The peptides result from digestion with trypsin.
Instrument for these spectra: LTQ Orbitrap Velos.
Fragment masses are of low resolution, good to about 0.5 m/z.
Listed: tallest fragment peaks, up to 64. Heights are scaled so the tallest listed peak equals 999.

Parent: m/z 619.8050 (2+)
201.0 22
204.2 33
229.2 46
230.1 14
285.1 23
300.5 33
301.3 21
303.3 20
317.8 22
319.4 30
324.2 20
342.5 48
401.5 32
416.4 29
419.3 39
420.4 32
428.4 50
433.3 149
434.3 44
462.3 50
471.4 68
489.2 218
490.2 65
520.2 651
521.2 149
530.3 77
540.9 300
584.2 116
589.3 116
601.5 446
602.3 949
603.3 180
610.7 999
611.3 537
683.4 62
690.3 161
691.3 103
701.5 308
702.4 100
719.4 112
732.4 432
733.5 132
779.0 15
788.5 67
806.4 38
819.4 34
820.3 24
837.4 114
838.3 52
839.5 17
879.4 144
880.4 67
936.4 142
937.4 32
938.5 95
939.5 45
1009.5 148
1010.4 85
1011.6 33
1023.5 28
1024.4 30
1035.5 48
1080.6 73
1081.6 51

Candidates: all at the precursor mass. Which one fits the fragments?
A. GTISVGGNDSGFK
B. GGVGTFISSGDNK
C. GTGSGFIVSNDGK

Choose C, GTGSGFIVSNDGK. Matched b and y ion counts: 3 for A, 5 for B and 14 for C.

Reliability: 99%
Peak assignments: y2 (204.2); b4-H2O (285.1); y4 (433.3); y4+i (434.3); b6-H2O (489.2); b6-H2O+i (490.2); y5 (520.2); y5+i (521.2); y11^2 (540.9); b7-H2O or y6-NH3 (602.3); precursor-H2O^2 (610.7); b8 (719.4); y7 (732.4); y7+i (733.5); b9-H2O (788.5); b9 (806.4); y8 (879.4); y8+i (880.4); y9 (936.4); y9+i (937.4); y10 (1023.5); b11 (1035.5); y11 (1080.6); y11+i (1081.6)